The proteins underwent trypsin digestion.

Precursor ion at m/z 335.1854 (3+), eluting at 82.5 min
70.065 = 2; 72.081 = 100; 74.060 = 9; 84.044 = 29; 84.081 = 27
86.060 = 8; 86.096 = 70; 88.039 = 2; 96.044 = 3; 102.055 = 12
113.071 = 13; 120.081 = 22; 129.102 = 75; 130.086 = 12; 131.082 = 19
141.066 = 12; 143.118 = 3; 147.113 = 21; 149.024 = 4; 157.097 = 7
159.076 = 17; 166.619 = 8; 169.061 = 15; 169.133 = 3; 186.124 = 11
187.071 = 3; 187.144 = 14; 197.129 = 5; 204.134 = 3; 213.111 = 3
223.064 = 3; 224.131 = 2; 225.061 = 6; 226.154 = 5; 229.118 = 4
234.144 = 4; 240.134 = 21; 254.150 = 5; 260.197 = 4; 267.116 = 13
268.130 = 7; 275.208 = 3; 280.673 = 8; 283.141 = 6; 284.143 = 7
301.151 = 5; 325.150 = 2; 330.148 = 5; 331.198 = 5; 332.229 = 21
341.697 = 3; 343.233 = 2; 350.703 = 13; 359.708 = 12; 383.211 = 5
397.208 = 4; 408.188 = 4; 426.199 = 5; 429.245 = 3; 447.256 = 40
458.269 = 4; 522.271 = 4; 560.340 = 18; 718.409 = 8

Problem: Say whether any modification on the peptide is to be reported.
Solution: Yes, the following: deamidation on N7.

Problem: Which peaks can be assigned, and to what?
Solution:
147.11: y1
74.06: y1++
275.21: y2
332.23: y3
166.62: y3++
447.26: y4
224.13: y4++
560.34: y5
280.67: y5++
331.20: y6++
718.41: y7
359.71: y7++
187.07: b2
129.10: y1-H2O
130.09: y1-NH3
350.70: y7-H2O++
429.25: y9-NH3++
169.06: b2-H2O
268.13: b3-H2O
325.15: b4-H2O
426.20: b5-H2O
102.06: a1
159.08: a2
157.10: int(GV)
186.12: int(GK)
229.12: int(IN(+0.98))
301.15: int(N(+0.98)GK)
72.08: V immonium
84.04: E-H2O immonium
84.08: K-NH3 immonium
86.10: L/I immonium

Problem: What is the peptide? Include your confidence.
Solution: EGVGTIN(+0.98)GKK
Posterior probability: 99%

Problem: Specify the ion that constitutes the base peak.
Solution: The annotation at m/z 72.081 is V immonium, which stands for the immonium ion of valine.

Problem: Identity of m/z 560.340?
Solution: m/z 560.340 = y5; the last 5 residues (INGKK), charge 1+.

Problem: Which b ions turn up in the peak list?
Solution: b2.